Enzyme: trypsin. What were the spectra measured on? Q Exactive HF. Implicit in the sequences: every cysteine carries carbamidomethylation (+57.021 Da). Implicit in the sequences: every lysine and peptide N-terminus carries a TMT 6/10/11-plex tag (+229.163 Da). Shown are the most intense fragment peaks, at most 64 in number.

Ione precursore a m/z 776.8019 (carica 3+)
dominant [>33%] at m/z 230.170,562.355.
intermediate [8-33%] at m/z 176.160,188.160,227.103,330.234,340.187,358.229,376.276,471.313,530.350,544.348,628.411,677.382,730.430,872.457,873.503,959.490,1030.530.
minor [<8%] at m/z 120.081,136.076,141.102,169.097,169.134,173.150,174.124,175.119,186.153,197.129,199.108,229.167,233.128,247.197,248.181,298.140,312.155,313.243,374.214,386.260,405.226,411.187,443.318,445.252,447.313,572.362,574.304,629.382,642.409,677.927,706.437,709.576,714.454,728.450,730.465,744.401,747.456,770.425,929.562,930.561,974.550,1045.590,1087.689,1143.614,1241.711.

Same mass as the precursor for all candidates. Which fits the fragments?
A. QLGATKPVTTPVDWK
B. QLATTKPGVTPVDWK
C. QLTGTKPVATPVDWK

C: QLTGTKPVATPVDWK. b and y ion matches: 10 for A, 10 for B and 17 for C.

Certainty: near certain, 99%
Matched peaks: 376.276 (y1) | 562.355 (y2) | 677.382 (y3) | 873.503 (y5) | 974.550 (y6) | 1045.590 (y7) | 1241.711 (y9) | 358.229 (b1) | 471.313 (b2) | 572.362 (b3) | 629.382 (b4) | 730.430 (b5) | 1087.689 (b6) | 544.348 (b6++) | 642.409 (b8++) | 677.927 (b9++) | 728.450 (b10++) | 330.234 (a1) | 443.318 (a2) | 312.155 (int PVD) | 230.170 (whole tag)